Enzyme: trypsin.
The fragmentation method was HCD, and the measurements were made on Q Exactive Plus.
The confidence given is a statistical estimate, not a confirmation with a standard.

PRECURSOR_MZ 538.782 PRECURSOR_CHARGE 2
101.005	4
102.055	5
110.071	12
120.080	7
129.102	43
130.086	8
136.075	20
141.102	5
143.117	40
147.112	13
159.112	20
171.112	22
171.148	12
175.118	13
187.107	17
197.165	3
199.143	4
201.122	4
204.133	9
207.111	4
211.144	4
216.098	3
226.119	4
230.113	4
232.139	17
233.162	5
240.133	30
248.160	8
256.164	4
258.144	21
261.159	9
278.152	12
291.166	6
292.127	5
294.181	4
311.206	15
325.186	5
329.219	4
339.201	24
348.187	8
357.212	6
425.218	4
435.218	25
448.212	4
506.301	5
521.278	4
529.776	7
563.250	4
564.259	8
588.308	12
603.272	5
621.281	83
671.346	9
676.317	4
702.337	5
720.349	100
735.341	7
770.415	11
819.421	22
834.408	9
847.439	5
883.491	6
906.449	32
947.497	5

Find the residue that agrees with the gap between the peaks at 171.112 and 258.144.
Observed difference: 87.032. Matching residue: serine (S). Residue mass: 87.032.

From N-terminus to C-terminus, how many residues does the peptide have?
Length: 12 residues.

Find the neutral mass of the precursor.
1075.549 Da, which is the difference m/z − 1.00728 multiplied by 2.

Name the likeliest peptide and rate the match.
GLSVVGESGSGK
Estimated probability: 99%

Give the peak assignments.
147.112 y1, 204.133 y2, 291.166 y3, 348.187 y4, 435.218 y5, 564.259 y6, 621.281 y7, 720.349 y8, 819.421 y9, 906.449 y10, 171.112 b2, 258.144 b3, 357.212 b4, 129.102 y1-H2O, 130.086 y1-NH3, 187.107 y2-NH3, 603.272 y7-H2O, 702.337 y8-H2O, 240.133 b3-H2O, 339.201 b4-H2O, 143.117 a2, 329.219 a4, 529.776 prec-H2O(2+), 171.148 int(VV-CO), 199.143 int(VV), 201.122 int(LS), 256.164 int(VVG), 102.055 imm E

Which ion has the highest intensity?
The peak at m/z 720.349 belongs to y8, i.e. the last 8 residues (VGESGSGK), charge 1+.

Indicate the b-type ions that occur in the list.
b2, b3 and b4.

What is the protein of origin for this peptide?
Peptide ABC transporter, ATP-binding protein (VC_0616, Q9KUA7), residues 46 to 57.

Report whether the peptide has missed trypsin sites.
None were missed.